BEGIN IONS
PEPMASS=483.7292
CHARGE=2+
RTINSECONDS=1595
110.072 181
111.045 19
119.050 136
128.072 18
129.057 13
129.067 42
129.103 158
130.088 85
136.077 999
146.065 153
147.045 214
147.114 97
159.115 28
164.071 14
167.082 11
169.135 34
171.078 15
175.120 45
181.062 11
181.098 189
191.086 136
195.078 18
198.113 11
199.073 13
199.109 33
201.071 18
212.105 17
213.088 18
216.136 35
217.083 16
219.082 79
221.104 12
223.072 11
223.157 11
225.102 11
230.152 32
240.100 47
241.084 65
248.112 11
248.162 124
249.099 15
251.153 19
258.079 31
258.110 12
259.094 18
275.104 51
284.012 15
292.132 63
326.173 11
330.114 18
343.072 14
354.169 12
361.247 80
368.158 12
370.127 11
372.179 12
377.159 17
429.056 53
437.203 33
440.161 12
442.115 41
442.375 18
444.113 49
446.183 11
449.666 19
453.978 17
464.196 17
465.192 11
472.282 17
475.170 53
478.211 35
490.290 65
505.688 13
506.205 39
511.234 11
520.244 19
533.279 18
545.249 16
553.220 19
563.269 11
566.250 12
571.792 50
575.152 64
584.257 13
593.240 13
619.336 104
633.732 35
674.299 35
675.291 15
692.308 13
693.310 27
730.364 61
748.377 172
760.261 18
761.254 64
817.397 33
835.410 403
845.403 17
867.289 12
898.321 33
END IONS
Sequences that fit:
#1 MSEEELTK - 0.99
Matched intensity: 33%
Bonds covered: 7 of 7
Source protein: Peroxisomal biogenesis factor 19 (PEX19, P40855)
Protein positions: 148-155
Species: Homo sapiens
Peaks accounted for: 129.103 y1-18; 130.088 y1-17; 147.114 y1; 191.086 a2; 201.071 b2-18; 219.082 b2; 230.152 y2-18; 248.162 y2; 330.114 b3-18; 354.169 internal EEL-18; 361.247 y3; 372.179 internal EEL; 472.282 y4-18; 475.170 internal SEEE; 490.290 y4; 619.336 y5; 730.364 y6-18; 748.377 y6; 817.397 y7-18; 835.410 y7

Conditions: Sample organism: Homo sapiens. Fragmentation was done with HCD.